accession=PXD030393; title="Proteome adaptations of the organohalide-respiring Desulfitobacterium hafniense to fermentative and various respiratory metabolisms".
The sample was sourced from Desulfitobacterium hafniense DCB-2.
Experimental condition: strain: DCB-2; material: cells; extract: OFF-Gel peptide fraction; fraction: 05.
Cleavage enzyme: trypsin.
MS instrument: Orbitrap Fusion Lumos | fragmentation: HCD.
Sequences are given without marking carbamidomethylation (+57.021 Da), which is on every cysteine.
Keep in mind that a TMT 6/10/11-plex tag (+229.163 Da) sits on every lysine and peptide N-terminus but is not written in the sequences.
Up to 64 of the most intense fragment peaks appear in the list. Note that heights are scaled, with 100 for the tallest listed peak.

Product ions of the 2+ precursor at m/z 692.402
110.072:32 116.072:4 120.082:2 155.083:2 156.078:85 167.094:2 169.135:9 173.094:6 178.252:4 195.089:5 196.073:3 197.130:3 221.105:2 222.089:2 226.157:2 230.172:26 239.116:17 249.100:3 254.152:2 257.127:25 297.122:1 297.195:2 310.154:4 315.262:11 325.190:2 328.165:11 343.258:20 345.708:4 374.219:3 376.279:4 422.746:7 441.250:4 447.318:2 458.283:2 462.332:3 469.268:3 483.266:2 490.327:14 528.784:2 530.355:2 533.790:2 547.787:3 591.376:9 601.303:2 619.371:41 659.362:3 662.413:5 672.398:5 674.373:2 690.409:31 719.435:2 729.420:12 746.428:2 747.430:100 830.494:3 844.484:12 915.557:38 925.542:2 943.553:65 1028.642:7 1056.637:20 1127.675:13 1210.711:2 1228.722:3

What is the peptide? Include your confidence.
{"IFEAGPVIATH": 0.99}

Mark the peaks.
110.072 imm. H, 120.082 imm. F, 155.083 int. GP, 156.078 y1+, 169.135 int. PV-CO, 173.094 int. AT, 197.130 int. PV, 230.172 whole tag, 239.116 y2-H2O+, 254.152 int. GPV, 257.127 y2+, 310.154 y3-H2O+, 315.262 a1+, 325.190 int. AGPV, 328.165 y3+, 343.258 b1+, 441.250 y4+, 462.332 a2+, 490.327 b2+, 591.376 a3+, 619.371 b3+, 662.413 a4+, 672.398 b4-H2O+, 690.409 b4+, 719.435 a5+, 729.420 b5-H2O+, 747.430 b5+, 844.484 b6+, 915.557 a7+, 925.542 b7-H2O+, 943.553 b7+, 1028.642 a8+, 1056.637 b8+, 1127.675 b9+, 1210.711 b10-H2O+, 1228.722 b10+